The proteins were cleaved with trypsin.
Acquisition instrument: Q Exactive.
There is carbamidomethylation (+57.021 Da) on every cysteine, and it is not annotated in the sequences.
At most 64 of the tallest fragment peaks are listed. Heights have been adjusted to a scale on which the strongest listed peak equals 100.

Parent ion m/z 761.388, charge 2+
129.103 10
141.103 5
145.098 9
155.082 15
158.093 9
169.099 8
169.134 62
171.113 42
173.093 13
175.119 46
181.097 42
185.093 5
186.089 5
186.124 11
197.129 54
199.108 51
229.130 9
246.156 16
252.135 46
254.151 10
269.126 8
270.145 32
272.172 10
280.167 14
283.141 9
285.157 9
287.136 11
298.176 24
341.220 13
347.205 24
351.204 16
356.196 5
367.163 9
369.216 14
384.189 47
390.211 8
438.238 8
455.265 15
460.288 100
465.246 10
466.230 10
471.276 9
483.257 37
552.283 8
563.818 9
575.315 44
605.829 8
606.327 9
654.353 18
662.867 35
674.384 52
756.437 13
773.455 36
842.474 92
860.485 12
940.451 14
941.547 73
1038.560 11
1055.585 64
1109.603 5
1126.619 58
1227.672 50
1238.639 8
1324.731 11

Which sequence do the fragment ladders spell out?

Precursor at m/z 761.388 and 2+, hence neutral mass 1520.761 Da.

y series from the C-terminal end, starting value H2O + H+ (19.018):
y1 175.119: +156.101 = R
y2 246.156: +71.037 = A
y3 347.205: +101.049 = T
y4 460.288: +113.083 = L/I
y5 575.315: +115.027 = D
y6 674.384: +99.069 = V
y7 773.455: +99.071 = V
y8 940.451: +166.996 = S(+79.97)
Last y ion to whole peptide (MH+): 581.32 = unidentified residues

We read the b series from the N-terminus, starting from a proton (1.007):
b2 197.129: +196.122 = a gap, perhaps P + V
b3 298.176: +101.047 = T
b4 369.216: +71.040 = A
b5 483.257: +114.041 = N

Given the precursor mass, the b ion at 483.257 and the y ion at 940.451 break bonds that are 99.07 apart: V

Together the steps give [gap 196.122]TANVS[+79.9663]VVDLTAR, with each open stretch written as its mass. Mass does not tell L from I, so L stands for either.

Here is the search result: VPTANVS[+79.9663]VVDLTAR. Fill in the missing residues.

196.122 Da is VP, whose residues add up to 196.121.
Whole peptide: calculated 1520.760 Da, measured 1520.761.

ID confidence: very strong, 99%
Assignments: [(175.119, "y1"), (246.156, "y2"), (347.205, "y3"), (460.288, "y4"), (575.315, "y5"), (674.384, "y6"), (773.455, "y7"), (940.451, "y8"), (197.129, "b2"), (298.176, "b3"), (369.216, "b4"), (483.257, "b5"), (158.093, "y1-NH3"), (229.130, "y2-NH3"), (842.474, "y8-H3PO4"), (941.547, "y9-H3PO4"), (471.276, "y9-H3PO4(2+)"), (1055.585, "y10-H3PO4"), (1126.619, "y11-H3PO4"), (563.818, "y11-H3PO4(2+)"), (1227.672, "y12-H3PO4"), (1324.731, "y13-H3PO4"), (662.867, "y13-H3PO4(2+)"), (280.167, "b3-H2O"), (351.204, "b4-H2O"), (465.246, "b5-H2O"), (466.230, "b5-NH3"), (169.134, "a2"), (341.220, "a4"), (455.265, "a5"), (145.098, "int. TA-CO"), (155.082, "int. TA-H2O"), (171.113, "int. PT-CO"), (173.093, "int. TA"), (181.097, "int. PT-H2O"), (186.089, "int. AN"), (199.108, "int. PT"), (252.135, "int. PTA-H2O"), (269.126, "int. TAN-H2O"), (270.145, "int. PTA"), (285.157, "int. ANV"), (287.136, "int. TAN"), (384.189, "int. PTAN")]